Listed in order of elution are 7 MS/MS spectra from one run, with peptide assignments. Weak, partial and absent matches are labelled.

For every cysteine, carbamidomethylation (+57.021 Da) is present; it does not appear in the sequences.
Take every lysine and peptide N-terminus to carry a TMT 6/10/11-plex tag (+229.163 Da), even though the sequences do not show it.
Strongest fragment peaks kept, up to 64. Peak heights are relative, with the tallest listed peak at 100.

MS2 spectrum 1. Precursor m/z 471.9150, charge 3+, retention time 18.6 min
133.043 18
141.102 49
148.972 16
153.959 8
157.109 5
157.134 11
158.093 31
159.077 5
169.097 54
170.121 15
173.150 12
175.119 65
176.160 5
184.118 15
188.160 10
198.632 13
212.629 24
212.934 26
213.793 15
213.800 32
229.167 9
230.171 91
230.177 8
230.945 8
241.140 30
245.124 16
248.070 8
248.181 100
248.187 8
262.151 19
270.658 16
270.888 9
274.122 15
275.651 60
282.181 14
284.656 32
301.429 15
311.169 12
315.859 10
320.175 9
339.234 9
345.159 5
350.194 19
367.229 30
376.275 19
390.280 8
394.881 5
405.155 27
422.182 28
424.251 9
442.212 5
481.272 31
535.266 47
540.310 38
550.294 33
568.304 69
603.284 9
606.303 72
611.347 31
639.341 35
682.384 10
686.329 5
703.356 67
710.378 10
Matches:
#1 HGGSAAPALCSR as its M+1 isotope (firm)
Explained intensity: 74% | Measured neutral mass: 1412.723 Da (M+1 peak)
Fragment annotation: Imm-C(cam) = 133.04, int(AP-CO) = 141.10, y_1-H2O = 157.11, y_1-NH3 = 158.09, int(SA) = 159.08, int(AP) = 169.10, y_1 = 175.12, b_1^2+ = 184.12, b_2^2+ = 212.63, whole tag = 230.17, b_3^2+ = 241.14, y_2-NH3 = 245.12, int(CS) = 248.07, y_2 = 262.15, int(LC) = 274.12, b_4-H2O^2+ = 275.65, int(PAL) = 282.18, b_4^2+ = 284.66, b_5-H2O^2+ = 311.17, b_5^2+ = 320.18, a_1 = 339.23, int(ALC) = 345.16, b_1 = 367.23, y_3-NH3 = 405.16, y_3 = 422.18, b_2 = 424.25, int(PALC) = 442.21, b_3 = 481.27, y_4 = 535.27, a_4 = 540.31, b_4-H2O = 550.29, b_4 = 568.30, y_5 = 606.30, a_5 = 611.35, b_5 = 639.34, a_6 = 682.38, y_6-NH3 = 686.33, y_6 = 703.36, b_6 = 710.38

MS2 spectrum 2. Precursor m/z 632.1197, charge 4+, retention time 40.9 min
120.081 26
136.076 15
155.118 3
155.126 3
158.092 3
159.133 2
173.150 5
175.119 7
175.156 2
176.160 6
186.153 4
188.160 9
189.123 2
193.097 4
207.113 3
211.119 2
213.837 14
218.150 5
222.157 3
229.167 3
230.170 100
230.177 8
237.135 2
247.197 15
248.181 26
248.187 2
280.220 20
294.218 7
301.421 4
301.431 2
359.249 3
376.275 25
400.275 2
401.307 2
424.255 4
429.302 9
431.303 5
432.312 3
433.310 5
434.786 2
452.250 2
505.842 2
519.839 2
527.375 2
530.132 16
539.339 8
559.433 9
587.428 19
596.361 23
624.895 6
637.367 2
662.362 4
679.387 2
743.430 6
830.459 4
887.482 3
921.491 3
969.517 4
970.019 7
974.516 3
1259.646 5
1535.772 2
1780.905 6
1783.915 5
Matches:
#1 KPPSGIARPSTSGSFGYK as its M+1 isotope (firm)
Explained intensity: 55% | Measured neutral mass: 2524.450 Da (M+1 peak)
Fragment annotation: Imm-F = 120.08, Imm-Y = 136.08, whole tag = 230.17, b_1^2+ = 294.22, y_1-NH3 = 359.25, y_1 = 376.28, b_4^2+ = 434.79, int(PPSGI) = 452.25, b_6^2+ = 519.84, y_2 = 539.34, a_1 = 559.43, b_1 = 587.43, y_3 = 596.36, b_8-NH3^2+ = 624.90, y_4 = 743.43, y_5 = 830.46, y_6 = 887.48, y_17^2+ = 969.52, y_17^2+ isotope = 970.02, y_7 = 974.52, y_10 = 1259.65

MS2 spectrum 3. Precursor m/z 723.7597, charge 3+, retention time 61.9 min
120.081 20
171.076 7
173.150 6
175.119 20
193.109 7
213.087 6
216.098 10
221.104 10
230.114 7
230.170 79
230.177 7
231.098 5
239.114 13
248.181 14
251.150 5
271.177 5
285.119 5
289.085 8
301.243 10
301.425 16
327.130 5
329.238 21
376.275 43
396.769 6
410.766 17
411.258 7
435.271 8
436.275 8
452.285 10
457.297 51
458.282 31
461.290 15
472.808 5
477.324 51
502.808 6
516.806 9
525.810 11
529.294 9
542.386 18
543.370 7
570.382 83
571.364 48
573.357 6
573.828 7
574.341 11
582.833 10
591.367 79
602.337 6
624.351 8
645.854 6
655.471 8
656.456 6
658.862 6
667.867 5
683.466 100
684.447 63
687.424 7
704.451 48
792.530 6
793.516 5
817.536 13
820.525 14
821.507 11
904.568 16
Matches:
#1 VQLLHTQ[+0.9840]NTSLINTK (fair)
#2 VQLLHTQN[+0.9840]TSLINTK (speculative)
Measured neutral mass: 2168.257 Da
Fragment annotation under the best match: int(TQ[+0.9840]-H2O) = 213.09, int(NT) = 216.10, int(HT-H2O) = 221.10, whole tag = 230.17, int(TQ[+0.9840]) = 231.10, int(HT) = 239.11, int(LH) = 251.15, a_1 = 301.24, b_1 = 329.24, y_1 = 376.28, b_5^2+ = 410.77, b_6-H2O^2+ = 452.29, b_2 = 457.30, b_6^2+ = 461.29, y_2 = 477.32, b_7-H2O^2+ = 516.81, b_7^2+ = 525.81, a_3 = 542.39, b_3 = 570.38, y_3-H2O = 573.36, b_8-H2O^2+ = 573.83, y_3-NH3 = 574.34, b_8^2+ = 582.83, y_3 = 591.37, b_9-H2O^2+ = 624.35, a_4 = 655.47, b_10-H2O^2+ = 667.87, b_4 = 683.47, y_4-NH3 = 687.42, y_4 = 704.45, a_5 = 792.53, y_5 = 817.54, b_5 = 820.53, y_6 = 904.57

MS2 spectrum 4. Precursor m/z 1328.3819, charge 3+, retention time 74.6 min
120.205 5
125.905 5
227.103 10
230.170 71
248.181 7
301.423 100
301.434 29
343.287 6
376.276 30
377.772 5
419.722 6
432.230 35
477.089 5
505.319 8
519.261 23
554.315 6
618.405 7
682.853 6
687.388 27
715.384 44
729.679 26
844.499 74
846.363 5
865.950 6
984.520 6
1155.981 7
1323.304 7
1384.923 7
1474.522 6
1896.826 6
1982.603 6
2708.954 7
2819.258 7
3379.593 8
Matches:
#1 SDSPVPTAPTSSGPKPSTTSVAPELATDPELEK as its M+2 isotope (good)
Explained intensity: 53% | Measured neutral mass: 3982.124 Da (M+2 peak)
Fragment annotation: whole tag = 230.17, y_1 = 376.28, b_2 = 432.23, y_2 = 505.32, b_3 = 519.26, y_3 = 618.41, a_5 = 687.39, b_5 = 715.38, y_5 = 844.50, b_8 = 984.52

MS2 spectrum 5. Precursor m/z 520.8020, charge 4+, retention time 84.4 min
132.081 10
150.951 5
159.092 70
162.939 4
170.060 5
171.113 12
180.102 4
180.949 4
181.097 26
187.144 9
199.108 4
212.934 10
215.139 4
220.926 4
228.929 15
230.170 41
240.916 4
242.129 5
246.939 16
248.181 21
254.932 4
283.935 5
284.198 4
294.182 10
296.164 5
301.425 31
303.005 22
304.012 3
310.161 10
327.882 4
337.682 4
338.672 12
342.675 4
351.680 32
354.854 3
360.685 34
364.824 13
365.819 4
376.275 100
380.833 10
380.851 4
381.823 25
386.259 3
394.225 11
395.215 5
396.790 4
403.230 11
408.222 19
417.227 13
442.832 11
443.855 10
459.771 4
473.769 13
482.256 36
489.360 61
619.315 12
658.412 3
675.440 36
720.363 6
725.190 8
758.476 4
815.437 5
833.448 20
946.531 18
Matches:
#1 HDHTLIPTIM[+15.9949]WLK as its M+1 isotope (fair)
#2 HDHTLIP[+15.9949]TIMWLK as its M+1 isotope (speculative)
Measured neutral mass: 2079.179 Da (M+1 peak)
Fragment annotation under the best match: Imm-W = 159.09, int(PT-CO) = 171.11, int(PT-H2O) = 181.10, int(TL-CO) = 187.14, int(PT) = 199.11, int(TL) = 215.14, whole tag = 230.17, b_3^2+ = 310.16, b_4-H2O^2+ = 351.68, b_4^2+ = 360.69, y_1 = 376.28, y_4-NH3^2+ = 403.23, b_5-H2O^2+ = 408.22, b_5^2+ = 417.23, y_5-NH3^2+ = 459.77, b_6^2+ = 473.77, b_2 = 482.26, y_2 = 489.36, b_3 = 619.32, y_3-NH3 = 658.41, y_3 = 675.44, b_4 = 720.36, y_4-CH4SO = 758.48, b_5-H2O = 815.44, b_5 = 833.45, b_6 = 946.53

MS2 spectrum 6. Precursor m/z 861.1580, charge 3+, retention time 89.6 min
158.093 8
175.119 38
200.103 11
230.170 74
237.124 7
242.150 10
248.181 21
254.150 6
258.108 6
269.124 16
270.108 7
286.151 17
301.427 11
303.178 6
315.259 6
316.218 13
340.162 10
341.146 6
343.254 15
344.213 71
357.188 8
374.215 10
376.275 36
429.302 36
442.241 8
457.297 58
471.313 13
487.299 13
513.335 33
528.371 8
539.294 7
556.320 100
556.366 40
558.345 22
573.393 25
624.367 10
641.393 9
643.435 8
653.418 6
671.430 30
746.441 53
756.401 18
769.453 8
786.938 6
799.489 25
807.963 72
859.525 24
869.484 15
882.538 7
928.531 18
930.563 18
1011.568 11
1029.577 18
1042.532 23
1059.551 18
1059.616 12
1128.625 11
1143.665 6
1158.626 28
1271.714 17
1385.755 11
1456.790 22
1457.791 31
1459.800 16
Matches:
#1 LQSIQETLQGTQAALQQHK as its M+1 isotope (good)
Explained intensity: 26% | Measured neutral mass: 2580.452 Da (M+1 peak)
Fragment annotation: whole tag = 230.17, a_1 = 315.26, b_1 = 343.25, y_1 = 376.28, b_2 = 471.31, y_2 = 513.34, b_3 = 558.35, y_3-NH3 = 624.37, y_3 = 641.39, a_4 = 643.44, b_4-H2O = 653.42, b_4 = 671.43, y_4 = 769.45, b_5 = 799.49, y_5 = 882.54, b_6 = 928.53, b_7-H2O = 1011.57, b_7 = 1029.58

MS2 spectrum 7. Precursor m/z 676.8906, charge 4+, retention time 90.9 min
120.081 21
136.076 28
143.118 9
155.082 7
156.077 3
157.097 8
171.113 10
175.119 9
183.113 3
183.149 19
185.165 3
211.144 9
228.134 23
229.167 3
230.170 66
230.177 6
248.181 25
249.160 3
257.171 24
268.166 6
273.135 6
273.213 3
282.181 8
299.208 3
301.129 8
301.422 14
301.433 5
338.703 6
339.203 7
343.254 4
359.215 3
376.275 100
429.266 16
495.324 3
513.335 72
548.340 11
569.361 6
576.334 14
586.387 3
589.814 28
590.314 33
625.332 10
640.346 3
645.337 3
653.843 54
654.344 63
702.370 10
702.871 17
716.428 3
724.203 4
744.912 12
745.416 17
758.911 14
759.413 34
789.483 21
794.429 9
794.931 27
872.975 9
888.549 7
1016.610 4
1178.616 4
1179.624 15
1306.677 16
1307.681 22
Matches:
#1 RVTFLCGDAGPLAVGAVIYHK as its M+2 isotope (firm)
Explained intensity: 83% | Measured neutral mass: 2703.533 Da (M+2 peak)
Fragment annotation: Imm-F = 120.08, Imm-Y = 136.08, int(AV-CO) = 143.12, int(GP) = 155.08, int(VG) = 157.10, int(AV) = 171.11, int(PL-CO) = 183.15, int(PL) = 211.14, int(AVG) = 228.13, whole tag = 230.17, y_2^2+ = 257.17, int(GPL) = 268.17, int(YH-CO) = 273.14, int(PLA) = 282.18, int(YH) = 301.13, y_3^2+ = 338.70, int(AGPL) = 339.20, y_1 = 376.28, y_2-H2O = 495.32, y_2 = 513.34, b_3-NH3 = 569.36, b_3 = 586.39, b_8^2+ = 589.81, b_8^2+ isotope = 590.31, b_9^2+ = 625.33, b_10^2+ = 653.84, b_10^2+ isotope = 654.34, b_11^2+ = 702.37, b_11^2+ isotope = 702.87, b_4-NH3 = 716.43, b_12^2+ = 758.91, b_12^2+ isotope = 759.41, y_4 = 789.48, b_13^2+ = 794.43, b_13^2+ isotope = 794.93, y_5 = 888.55, y_7 = 1016.61, b_8 = 1178.62, b_8 isotope = 1179.62, b_10 = 1306.68, b_10 isotope = 1307.68

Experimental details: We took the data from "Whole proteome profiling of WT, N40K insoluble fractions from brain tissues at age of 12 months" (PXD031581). Sample origin: Mus musculus. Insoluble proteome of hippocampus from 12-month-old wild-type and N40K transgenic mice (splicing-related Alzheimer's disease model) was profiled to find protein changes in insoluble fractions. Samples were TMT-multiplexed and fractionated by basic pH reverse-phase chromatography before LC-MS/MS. Protein digestion was performed with trypsin. The instrument in this experiment was Q Exactive HF; ions were fragmented by HCD.